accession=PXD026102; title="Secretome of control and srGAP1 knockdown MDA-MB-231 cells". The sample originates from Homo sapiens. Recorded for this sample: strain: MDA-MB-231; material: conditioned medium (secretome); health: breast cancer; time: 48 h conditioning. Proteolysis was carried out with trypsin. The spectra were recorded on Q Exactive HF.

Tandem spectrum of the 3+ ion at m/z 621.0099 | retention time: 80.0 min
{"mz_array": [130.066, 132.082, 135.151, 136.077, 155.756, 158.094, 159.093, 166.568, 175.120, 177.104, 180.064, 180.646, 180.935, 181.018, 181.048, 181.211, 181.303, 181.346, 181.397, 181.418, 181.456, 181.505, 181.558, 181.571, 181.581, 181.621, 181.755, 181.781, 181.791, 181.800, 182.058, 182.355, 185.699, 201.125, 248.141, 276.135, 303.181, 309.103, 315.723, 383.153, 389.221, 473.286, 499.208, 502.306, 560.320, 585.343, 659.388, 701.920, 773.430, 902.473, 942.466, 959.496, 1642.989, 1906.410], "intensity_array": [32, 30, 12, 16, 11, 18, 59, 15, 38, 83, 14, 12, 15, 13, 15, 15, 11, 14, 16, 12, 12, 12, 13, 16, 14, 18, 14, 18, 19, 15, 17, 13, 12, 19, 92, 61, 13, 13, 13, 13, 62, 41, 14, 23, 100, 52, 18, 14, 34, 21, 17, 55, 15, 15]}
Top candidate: [Carbamidomethyl]-FALITWIGENVSGLQR
Probability correct: 70%
Neutral mass: 1860.008 Da
Ion assignments: 560.32 y5; 248.14 a2; 177.10 a1; 389.22 b3; 276.14 b2; 159.09 imm W; 959.50 y9; 585.34 b5-H2O; 473.29 y4; 175.12 y1; 773.43 y7; 502.31 b4; 902.47 y8; 659.39 y6; 158.09 y1-NH3; 942.47 y9-NH3; 303.18 y2